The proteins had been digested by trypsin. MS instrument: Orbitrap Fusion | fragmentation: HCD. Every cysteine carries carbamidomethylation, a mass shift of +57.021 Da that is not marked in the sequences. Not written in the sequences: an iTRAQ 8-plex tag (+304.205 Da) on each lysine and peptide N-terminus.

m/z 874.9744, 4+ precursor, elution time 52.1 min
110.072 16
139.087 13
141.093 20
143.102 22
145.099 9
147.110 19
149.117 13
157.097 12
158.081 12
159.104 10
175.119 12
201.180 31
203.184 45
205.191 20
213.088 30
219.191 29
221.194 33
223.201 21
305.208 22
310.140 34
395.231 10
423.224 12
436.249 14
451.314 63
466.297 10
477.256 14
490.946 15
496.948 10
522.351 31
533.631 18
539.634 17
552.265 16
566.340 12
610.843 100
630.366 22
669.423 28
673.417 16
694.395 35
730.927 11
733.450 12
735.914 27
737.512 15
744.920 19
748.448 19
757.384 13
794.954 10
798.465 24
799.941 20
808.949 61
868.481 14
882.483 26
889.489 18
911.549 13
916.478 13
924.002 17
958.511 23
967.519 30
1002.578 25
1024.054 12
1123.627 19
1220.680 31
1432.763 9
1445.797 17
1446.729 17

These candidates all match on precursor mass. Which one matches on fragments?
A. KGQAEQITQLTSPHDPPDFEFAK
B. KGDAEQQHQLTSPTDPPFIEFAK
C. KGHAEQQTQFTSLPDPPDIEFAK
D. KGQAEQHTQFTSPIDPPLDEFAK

C, i.e. KGHAEQQTQFTSLPDPPDIEFAK.

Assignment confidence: 99%
Identified fragments: y1 451.314; y2 522.351; y3 669.423; y4 798.465; y5 911.549; y7 1123.627; y8 1220.680; y8 2+ 610.843; y10 1432.763; b1 737.512; b3 2+ 466.297; b5 2+ 566.340; b6 2+ 630.366; b7 2+ 694.395; b8 2+ 744.920; b8 3+ 496.948; b9 2+ 808.949; b9 3+ 539.634; b10 2+ 882.483; b8-H2O 2+ 735.914; b9-H2O 2+ 799.941; b11-H2O 2+ 924.002; b12-H2O 2+ 967.519; b13-H2O 2+ 1024.054; internal PD 213.088; internal PDP 310.140; internal LPDP 423.224; internal PPDIE 552.265; imm H 110.072